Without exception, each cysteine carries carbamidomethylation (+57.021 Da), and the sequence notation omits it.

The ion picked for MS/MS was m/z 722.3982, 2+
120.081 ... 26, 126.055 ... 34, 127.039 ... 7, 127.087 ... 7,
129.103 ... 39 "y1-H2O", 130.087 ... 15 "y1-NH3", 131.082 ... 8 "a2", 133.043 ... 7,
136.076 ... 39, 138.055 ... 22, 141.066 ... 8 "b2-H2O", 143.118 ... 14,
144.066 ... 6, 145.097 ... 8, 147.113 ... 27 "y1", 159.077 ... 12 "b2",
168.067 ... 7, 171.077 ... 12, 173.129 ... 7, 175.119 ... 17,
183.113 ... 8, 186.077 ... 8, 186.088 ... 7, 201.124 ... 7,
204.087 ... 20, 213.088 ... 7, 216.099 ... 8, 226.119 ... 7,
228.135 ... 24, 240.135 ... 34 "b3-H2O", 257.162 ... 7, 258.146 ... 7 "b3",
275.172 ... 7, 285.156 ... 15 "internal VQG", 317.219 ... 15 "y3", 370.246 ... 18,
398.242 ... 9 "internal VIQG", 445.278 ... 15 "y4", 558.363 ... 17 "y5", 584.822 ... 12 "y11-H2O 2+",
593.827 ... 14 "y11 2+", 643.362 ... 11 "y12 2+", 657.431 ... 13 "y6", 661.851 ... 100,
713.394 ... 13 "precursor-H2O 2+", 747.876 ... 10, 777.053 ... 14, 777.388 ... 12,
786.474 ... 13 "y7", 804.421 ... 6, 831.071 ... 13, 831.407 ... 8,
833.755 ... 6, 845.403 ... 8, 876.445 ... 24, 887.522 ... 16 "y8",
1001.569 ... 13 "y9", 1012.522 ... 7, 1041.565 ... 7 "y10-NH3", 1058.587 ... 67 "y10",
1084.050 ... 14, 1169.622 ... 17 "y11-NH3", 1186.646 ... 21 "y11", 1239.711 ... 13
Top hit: GTVQGNTEVIQGIK - 99%
Share of listed intensity explained: 43% | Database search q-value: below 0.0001 | Observed mass: 1442.782 Da

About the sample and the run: organism=Bombyx mori. Conditions of this sample: extract: HILIC glycopeptide enrichment, trypsin in-solution digest. The digesting enzyme was trypsin. Setup: Q Exactive HF, HCD.